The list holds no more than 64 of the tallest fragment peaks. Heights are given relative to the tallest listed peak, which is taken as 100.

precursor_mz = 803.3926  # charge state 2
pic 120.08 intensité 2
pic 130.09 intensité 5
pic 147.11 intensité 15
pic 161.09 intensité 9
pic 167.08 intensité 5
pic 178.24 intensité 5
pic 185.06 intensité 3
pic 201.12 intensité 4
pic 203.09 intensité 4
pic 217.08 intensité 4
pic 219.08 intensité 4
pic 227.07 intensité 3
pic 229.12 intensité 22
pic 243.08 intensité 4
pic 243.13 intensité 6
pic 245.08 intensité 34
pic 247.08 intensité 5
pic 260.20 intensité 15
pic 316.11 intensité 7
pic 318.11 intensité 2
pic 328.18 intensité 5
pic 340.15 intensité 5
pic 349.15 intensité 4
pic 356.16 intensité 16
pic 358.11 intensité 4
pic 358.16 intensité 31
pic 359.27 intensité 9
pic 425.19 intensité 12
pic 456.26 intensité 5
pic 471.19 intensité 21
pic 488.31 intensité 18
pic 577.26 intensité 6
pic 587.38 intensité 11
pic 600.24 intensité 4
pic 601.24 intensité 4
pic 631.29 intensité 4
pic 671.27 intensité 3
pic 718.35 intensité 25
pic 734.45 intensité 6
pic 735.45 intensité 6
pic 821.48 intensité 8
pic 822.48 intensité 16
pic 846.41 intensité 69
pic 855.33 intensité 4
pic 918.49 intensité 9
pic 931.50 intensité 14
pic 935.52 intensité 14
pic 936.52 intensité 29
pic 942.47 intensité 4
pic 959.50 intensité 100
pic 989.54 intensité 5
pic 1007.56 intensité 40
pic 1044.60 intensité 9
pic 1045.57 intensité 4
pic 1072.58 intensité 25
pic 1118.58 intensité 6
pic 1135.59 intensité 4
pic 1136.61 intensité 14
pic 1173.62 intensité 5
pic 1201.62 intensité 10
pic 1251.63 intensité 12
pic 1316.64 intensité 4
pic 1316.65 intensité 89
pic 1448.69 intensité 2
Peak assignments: 147.11 -> y1 +K; 260.20 -> y2 +I; 359.27 -> y3 +V; 488.31 -> y4 +E; 587.38 -> y5 +V; 734.45 -> y6 +F; 821.48 -> y7 +S; 935.52 -> y8 +N; 1135.59 -> y10 +EA; 243.08 -> b2 +[-17.0265]-QM; 356.16 -> b3 +L; 471.19 -> b4 +D; 600.24 -> b5 +E; 671.27 -> b6 +A; 130.09 -> y1-NH3; 918.49 -> y8-NH3; 989.54 -> y9-NH3; 1118.58 -> y10-NH3; 316.11 -> int. DEA; 340.15 -> int. LDE-H2O; 349.15 -> int. NSF; 358.16 -> int. LDE; 120.08 -> F immonium
Suggested sequence: [-17.0265]-QMLDEANSFVEVIK
Conf.: 99%
Molecular formula: C71H112N16O24S
Calculated mass: 1604.7756 Da
Error: -3.1 ppm
Species: Trichoplusia ni

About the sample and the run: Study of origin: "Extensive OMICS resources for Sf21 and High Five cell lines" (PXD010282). Species in the dataset: Spodoptera frugiperda and Trichoplusia ni. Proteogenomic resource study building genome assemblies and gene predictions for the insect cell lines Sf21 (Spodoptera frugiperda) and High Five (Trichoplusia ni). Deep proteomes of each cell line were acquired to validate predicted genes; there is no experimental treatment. Experimental condition: strain: High Five; material: cells; extract: tryptic peptides, high pH reversed-phase prefractionated; method: MaxQuant Andromeda peak list, HCD FTMS. The digesting enzyme was trypsin. These are deconvoluted peaks, so an ion of higher charge, the precursor included, can appear at its 1+ m/z.